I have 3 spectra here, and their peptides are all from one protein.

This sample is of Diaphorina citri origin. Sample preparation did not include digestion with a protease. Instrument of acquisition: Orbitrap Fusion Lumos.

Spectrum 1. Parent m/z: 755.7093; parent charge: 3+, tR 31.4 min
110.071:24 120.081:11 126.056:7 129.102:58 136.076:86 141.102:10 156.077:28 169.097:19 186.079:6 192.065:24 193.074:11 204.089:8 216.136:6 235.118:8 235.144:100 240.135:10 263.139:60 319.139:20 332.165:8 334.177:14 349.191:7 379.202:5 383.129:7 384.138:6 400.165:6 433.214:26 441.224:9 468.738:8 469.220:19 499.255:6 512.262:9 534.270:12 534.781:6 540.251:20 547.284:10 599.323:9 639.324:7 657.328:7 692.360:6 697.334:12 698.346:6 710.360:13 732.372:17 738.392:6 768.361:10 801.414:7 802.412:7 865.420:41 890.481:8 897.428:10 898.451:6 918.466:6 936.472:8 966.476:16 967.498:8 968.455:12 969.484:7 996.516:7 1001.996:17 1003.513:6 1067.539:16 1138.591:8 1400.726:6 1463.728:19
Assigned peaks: {"y1": 156.077, "y2": 319.139, "y4": 534.270, "y5": 697.334, "y6": 768.361, "y7": 865.420, "y7^2": 433.214, "y8": 936.472, "y8^2": 468.738, "y13": 1463.728, "y13^2": 732.372, "y17^2": 966.476, "y18^2": 1001.996, "b2": 263.139, "b3": 334.177, "b10": 1067.539, "b13": 1400.726, "b8-18^2": 441.224, "a2": 235.144, "internal AP-28": 141.102, "internal AP": 169.097, "internal SK": 216.136, "internal HP": 235.118, "internal APA": 240.135, "internal PAYH": 469.220, "internal PAYSK": 547.284, "internal PPAYVA": 599.323, "imm(H)": 110.071, "imm(Y)": 136.076}
Proposed peptide: YVAPAYHPPAYVAPAYSKYH
Probability correct: 99%
Other contenders: none

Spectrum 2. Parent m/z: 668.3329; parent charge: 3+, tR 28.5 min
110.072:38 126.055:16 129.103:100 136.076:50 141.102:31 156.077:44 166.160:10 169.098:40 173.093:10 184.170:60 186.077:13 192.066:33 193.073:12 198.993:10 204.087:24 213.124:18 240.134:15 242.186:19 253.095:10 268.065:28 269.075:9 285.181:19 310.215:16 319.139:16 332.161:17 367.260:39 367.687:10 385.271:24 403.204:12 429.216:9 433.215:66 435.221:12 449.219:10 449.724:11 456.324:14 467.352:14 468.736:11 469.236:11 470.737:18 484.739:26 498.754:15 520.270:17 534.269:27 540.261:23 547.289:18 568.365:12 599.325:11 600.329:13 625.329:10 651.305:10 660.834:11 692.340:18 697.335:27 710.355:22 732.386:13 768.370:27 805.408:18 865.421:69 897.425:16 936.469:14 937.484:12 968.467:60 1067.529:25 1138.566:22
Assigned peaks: {"y1": 156.077, "y2": 319.139, "y4": 534.269, "y5": 697.335, "y6": 768.370, "y7": 865.421, "y7^2": 433.215, "y8": 936.469, "y8^2": 468.736, "b2": 169.098, "b3": 240.134, "b4": 403.204, "b5": 540.261, "b7^2": 367.687, "b8": 805.408, "b9": 968.467, "b9^2": 484.739, "b10": 1067.529, "b11": 1138.566, "a2": 141.102, "internal PAY": 332.161, "internal PPAY": 429.216, "internal PAYSK": 547.289, "internal PPAYVA": 599.325, "internal PAYSKY": 710.355, "imm(H)": 110.072, "imm(Y)": 136.076, "y8^2 13C": 469.236}
Proposed peptide: APAYHPPAYVAPAYSKYH
Probability correct: 99%
Other contenders: none

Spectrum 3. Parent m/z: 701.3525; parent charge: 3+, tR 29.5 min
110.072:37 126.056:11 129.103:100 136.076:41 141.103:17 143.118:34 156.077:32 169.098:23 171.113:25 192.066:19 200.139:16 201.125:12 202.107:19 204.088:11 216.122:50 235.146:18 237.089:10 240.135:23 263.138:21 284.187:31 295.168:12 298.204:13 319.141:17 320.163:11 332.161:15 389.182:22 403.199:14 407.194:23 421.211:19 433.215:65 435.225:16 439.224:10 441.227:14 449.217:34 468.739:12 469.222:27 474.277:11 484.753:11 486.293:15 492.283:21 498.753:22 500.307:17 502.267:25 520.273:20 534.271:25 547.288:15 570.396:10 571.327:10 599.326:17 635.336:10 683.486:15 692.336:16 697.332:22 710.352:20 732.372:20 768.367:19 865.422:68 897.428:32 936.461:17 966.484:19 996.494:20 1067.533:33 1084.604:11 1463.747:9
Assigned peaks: {"y1": 156.077, "y2": 319.141, "y4": 534.271, "y5": 697.332, "y6": 768.367, "y7": 865.422, "y7^2": 433.215, "y8": 936.461, "y8^2": 468.739, "y13": 1463.747, "y13^2": 732.372, "y17^2": 966.484, "b2": 171.113, "b5": 502.267, "b6^2": 320.163, "b10": 1067.533, "a2": 143.118, "internal APA": 240.135, "internal PAY": 332.161, "internal APAY": 403.199, "internal PAYH": 469.222, "internal PAYSK": 547.288, "internal PAYSKY": 710.352, "imm(H)": 110.072, "imm(Y)": 136.076}
Proposed peptide: VAPAYHPPAYVAPAYSKYH
Probability correct: 98%
Other contenders: none

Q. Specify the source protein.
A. Uncharacterized protein LOC103515362 (LOC103515362, A0A1S3DBS1).

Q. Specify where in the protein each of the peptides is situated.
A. YVAPAYHPPAYVAPAYSKYH (160-179), VAPAYHPPAYVAPAYSKYH (161-179), APAYHPPAYVAPAYSKYH (162-179).

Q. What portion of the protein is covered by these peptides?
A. That is 20 of 527 residues, so 4%.